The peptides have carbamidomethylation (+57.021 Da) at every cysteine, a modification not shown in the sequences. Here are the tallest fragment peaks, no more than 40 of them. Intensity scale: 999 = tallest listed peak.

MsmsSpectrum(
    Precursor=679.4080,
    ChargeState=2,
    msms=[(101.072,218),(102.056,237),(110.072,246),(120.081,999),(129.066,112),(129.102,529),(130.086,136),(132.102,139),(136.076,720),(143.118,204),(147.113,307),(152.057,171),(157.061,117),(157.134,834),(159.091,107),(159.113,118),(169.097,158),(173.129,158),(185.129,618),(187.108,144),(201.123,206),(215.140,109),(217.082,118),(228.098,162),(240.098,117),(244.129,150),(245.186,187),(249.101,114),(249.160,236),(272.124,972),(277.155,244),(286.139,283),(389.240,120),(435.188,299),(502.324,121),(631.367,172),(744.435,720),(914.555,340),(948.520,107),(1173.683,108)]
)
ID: AILSTKPPGTFLL (tentative, 50%); something else (tentative, 50%)
Labelled peaks: Imm-F (120.081), a2 (157.134), y7 (744.435), b2 (185.129), y2 (245.186), y1 (132.102), y11 (1173.683)

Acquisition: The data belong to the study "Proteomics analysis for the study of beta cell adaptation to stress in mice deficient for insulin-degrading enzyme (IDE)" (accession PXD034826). Sample source (organism): Mus musculus. The sample: strain: NOD; material: pancreatic islets. Proteins were cut into peptides with trypsin. Data were collected on timsTOF. Fragment m/z values are singly charged equivalents where a charge could be assigned, and as recorded otherwise.